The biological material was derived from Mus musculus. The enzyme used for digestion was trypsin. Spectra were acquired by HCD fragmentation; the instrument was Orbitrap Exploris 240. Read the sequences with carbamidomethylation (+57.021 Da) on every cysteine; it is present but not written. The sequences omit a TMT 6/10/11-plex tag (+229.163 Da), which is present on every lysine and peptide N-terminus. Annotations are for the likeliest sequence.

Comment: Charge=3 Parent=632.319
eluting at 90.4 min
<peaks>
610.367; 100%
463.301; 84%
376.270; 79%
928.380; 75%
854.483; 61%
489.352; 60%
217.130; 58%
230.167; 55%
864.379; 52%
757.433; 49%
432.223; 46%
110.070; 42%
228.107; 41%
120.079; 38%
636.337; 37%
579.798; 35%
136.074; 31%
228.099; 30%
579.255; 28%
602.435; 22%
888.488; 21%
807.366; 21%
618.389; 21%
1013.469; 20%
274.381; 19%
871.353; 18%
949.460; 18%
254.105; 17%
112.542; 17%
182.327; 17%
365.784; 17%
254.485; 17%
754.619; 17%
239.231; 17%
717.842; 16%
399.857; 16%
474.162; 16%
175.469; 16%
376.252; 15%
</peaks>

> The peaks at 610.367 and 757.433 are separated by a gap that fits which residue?
Measured gap 147.066 versus residue mass 147.068: a match to phenylalanine (F).

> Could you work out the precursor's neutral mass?
Result 1893.935 Da; calc: (m/z − 1.00728) × 3.

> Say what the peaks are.
376.270 y1+ +K; 463.301 y2+ +S; 610.367 y3+ +F; 757.433 y4+ +F; 854.483 y5+ +P; 432.223 b2+ +SD; 579.255 b3+ +M(+15.99); 871.353 b5+ +YE; 928.380 b6+ +G; 807.366 b5-CH4SO+; 864.379 b6-CH4SO+; 120.079 immonium F; 136.074 immonium Y; 230.167 whole tag

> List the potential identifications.
1. SDM(+15.99)YEGLPFFSK [very strong, 99%]

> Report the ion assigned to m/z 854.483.
m/z 854.483 = y5+; the last 5 residues (PFFSK), charge 1+.

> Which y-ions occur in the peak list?
y1, y2, y3, y4 and y5.

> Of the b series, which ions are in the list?
b2, b3, b5 and b6.